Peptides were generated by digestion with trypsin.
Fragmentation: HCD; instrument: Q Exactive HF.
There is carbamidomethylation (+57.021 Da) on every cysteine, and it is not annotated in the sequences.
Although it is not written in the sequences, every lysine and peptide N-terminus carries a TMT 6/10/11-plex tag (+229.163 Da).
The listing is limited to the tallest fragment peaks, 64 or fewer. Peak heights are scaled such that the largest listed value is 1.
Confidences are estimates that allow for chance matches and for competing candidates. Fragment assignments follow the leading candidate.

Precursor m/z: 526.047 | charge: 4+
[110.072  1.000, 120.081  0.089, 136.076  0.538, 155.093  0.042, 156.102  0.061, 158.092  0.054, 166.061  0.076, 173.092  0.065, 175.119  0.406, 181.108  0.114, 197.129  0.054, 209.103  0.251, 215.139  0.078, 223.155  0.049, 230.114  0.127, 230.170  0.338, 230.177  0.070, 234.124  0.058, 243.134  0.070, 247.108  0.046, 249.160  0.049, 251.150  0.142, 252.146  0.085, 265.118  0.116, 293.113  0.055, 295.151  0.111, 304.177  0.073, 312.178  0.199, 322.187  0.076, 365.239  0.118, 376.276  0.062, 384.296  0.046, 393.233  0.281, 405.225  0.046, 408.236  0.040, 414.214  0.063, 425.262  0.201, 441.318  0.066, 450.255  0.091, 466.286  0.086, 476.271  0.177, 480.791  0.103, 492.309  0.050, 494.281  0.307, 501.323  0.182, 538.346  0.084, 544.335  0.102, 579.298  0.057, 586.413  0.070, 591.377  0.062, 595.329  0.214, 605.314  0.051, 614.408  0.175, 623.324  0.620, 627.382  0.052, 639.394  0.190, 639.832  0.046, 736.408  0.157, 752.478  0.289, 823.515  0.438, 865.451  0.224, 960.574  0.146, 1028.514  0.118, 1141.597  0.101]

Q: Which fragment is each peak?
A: 110.07 -> imm H; 623.32 -> b3; 136.08 -> imm Y; 823.52 -> y7; 175.12 -> y1; 230.17 -> whole tag; 494.28 -> b2; 752.48 -> y6; 393.23 -> b1; 209.10 -> int(HA); 865.45 -> b5; 595.33 -> a3; 425.26 -> y3; 312.18 -> y2; 639.39 -> y5; 476.27 -> b2-H2O; 736.41 -> b4; 960.57 -> y8; 251.15 -> int(IH); 365.24 -> a1; 1028.51 -> b6; 265.12 -> int(EY-CO); 181.11 -> int(HA-CO); 295.15 -> y2-NH3; 480.79 -> y8++; 1141.60 -> b7; 466.29 -> a2; 538.35 -> y4; 215.14 -> int(LT); 322.19 -> int(IHA); 243.13 -> int(EL); 414.21 -> int(YIH); 293.11 -> int(EY); 197.13 -> int(LT-H2O); 158.09 -> y1-NH3; 605.31 -> b3-H2O; 223.16 -> int(IH-CO); 639.83 -> b8++; 408.24 -> y3-NH3

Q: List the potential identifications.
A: YTELEYIHALTLLHR
Probability correct: 99%

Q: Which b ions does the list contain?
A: b1, b2, b3, b4, b5, b6, b7 and b8.

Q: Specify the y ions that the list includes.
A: y1, y2, y3, y4, y5, y6, y7 and y8.